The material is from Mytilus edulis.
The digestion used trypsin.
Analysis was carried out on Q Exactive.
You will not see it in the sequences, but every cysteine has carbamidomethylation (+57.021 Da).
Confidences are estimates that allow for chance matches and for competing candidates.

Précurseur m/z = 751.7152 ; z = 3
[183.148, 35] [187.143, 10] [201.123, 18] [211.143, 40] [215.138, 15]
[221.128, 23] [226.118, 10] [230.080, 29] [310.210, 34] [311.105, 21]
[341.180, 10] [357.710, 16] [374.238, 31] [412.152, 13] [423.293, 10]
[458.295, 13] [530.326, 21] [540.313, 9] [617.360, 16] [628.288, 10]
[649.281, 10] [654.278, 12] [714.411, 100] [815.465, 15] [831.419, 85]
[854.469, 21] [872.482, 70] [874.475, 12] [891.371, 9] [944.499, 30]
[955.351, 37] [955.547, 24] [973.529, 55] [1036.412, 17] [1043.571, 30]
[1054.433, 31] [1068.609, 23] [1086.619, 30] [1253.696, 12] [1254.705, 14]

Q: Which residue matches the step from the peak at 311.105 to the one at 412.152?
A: The separation is 101.047, consistent with threonine (T) at residue mass 101.048.

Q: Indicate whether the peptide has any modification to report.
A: Yes, it bears oxidation on M2.

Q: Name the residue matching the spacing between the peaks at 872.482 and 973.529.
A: Delta = 101.047; match: threonine (T) (residue mass 101.048).

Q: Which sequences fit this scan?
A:
* YM[Oxidation]TLEEGDVILTGTPSGVGGLK [0.99]

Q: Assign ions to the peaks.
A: {"374.238": "y4", "530.326": "y6", "617.360": "y7", "714.411": "y8", "357.710": "y8^2+", "815.465": "y9", "872.482": "y10", "973.529": "y11", "1086.619": "y12", "311.105": "b2", "412.152": "b3", "654.278": "b5", "1054.433": "b9", "854.469": "y10-18", "1068.609": "y12-18", "891.371": "b8-64", "187.143": "internal TL-28", "215.138": "internal TL", "341.180": "internal PSGV"}

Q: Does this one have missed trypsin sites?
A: No, none.

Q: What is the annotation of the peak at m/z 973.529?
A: That's y11 at m/z 973.529, in other words the last 11 residues (TGTPSGVGGLK), charge 1+.

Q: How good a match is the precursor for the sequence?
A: Error -0.4 ppm vs. calculated m/z 751.7155.

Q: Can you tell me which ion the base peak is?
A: m/z 714.411 = y8; the last 8 residues (PSGVGGLK), charge 1+.